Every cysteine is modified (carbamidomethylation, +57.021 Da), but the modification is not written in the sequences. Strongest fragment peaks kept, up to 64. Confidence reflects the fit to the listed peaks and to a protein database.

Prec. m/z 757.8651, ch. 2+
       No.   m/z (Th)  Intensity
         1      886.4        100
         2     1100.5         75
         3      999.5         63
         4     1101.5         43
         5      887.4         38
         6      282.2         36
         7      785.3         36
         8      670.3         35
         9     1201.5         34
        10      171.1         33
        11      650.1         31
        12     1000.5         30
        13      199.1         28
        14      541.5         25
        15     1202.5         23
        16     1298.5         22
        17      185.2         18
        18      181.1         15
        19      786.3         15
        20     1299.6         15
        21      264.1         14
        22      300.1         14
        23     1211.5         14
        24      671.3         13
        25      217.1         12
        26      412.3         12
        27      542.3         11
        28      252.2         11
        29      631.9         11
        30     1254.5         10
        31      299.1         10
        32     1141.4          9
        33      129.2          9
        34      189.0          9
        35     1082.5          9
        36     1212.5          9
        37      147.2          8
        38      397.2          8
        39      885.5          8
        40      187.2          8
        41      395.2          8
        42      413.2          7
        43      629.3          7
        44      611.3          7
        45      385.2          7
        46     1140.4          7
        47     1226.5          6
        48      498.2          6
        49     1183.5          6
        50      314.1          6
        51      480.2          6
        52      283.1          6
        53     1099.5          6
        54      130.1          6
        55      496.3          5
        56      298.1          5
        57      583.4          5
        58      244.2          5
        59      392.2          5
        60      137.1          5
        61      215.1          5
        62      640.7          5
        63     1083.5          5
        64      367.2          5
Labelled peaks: 185.2 [y1] | 299.1 [y2] | 412.3 [y3] | 541.5 [y4] | 670.3 [y5] | 785.3 [y6] | 886.4 [y7] | 999.5 [y8] | 1100.5 [y9] | 1201.5 [y10] | 1298.5 [y11] | 650.1 [y11++] | 217.1 [b2] | 314.1 [b3] | 629.3 [b6] | 282.2 [y2-NH3] | 395.2 [y3-NH3] | 1082.5 [y9-H2O] | 1183.5 [y10-H2O] | 199.1 [b2-H2O] | 397.2 [b4-H2O] | 498.2 [b5-H2O] | 611.3 [b6-H2O] | 189.0 [a2] | 542.3 [y4 iso1] | 671.3 [y5 iso1] | 786.3 [y6 iso1] | 887.4 [y7 iso1] | 1000.5 [y8 iso1] | 1101.5 [y9 iso1] | 1202.5 [y10 iso1] | 1299.6 [y11 iso1]
Best candidate: TDPTTLTDEEINR[+10.0083] (very strong)
PTMs: a heavy SILAC label on R13; Calculated monoisotopic mass: 1513.7136 Da; Explained intensity: 74%; Taxon: Homo sapiens; Observed mass: 1513.716 Da; Order not shown by the fragments: T1-D2

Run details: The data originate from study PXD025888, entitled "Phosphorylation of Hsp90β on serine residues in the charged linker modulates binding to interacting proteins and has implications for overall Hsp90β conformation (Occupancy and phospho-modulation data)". Derived from Homo sapiens. The instrument used was Orbitrap Fusion. Low-resolution MS/MS; allow 0.5 m/z on fragment masses.